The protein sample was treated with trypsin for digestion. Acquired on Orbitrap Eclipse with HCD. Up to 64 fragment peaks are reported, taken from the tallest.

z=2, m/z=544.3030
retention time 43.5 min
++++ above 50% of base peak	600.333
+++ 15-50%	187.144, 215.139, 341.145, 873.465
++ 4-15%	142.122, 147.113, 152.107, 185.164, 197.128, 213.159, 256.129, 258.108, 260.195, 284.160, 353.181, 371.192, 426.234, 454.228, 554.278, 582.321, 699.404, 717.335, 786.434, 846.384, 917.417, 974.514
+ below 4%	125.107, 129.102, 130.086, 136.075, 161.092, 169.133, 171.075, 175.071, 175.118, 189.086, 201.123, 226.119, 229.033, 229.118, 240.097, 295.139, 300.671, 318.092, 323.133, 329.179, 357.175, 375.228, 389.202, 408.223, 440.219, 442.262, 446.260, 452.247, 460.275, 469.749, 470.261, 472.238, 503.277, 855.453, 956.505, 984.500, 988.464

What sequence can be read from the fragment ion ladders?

The neutral mass is 1086.591 Da for the 2+ precursor at m/z 544.3030.

y series, read from the C-terminus, starting from water plus a proton (19.018):
y1 147.113: +128.095 = K
y2 260.195: +113.082 = L/I
y ion 446.260: +186.065 = a mass that would fit W, or A + D, or E + G
y ion 503.277: +57.017 = G
y ion 600.333: +97.056 = P
y ion 699.404: +99.071 = V
y ion 786.434: +87.030 = S
y ion 873.465: +87.031 = S
y ion 974.514: +101.049 = T
Going from the last y ion to the whole peptide (MH+): 113.08 = L/I

With a proton (1.007) as the starting point, the b ladder from the N-terminus reads:
b2 215.139: +214.132 = a mass that would fit L/I + T
b4 389.202: +174.063 = maybe S + S

Result: LTSSVPG[186.065]LK, incomplete where a mass is shown. Each L may be isoleucine.

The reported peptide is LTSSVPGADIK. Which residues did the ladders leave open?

Gap 186.065 -> AD (186.064)
Calculated mass 1086.592 Da; observed 1086.591 Da.

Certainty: 0.99
Fragment ions:
- y1-H2O, 129.102
- y1-NH3, 130.086
- y1, 147.113
- internal TS-CO, 161.092
- internal TS-H2O, 171.075
- internal SS, 175.071
- a2, 187.144
- internal TS, 189.086
- b2-H2O, 197.128
- internal DI-CO, 201.123
- b2, 215.139
- internal PGA, 226.119
- internal DI, 229.118
- y2, 260.195
- b3-H2O, 284.160
- y6 2+, 300.671
- internal PGAD, 341.145
- internal GADI, 357.175
- b4-H2O, 371.192
- b4, 389.202
- y4, 446.260
- internal PGADI, 454.228
- b5-H2O, 470.261
- y5, 503.277
- y6-H2O, 582.321
- y6, 600.333
- y7, 699.404
- y8, 786.434
- y9-H2O, 855.453
- y9, 873.465
- y10-H2O, 956.505
- y10, 974.514
Another precursor seems to contribute: IVLDSDAAEYGGHQR, charge 3, m/z 544.27; its peaks: y1 175.118, b2 213.159, y5 554.278, y7 846.384, y8 917.417, y9 988.464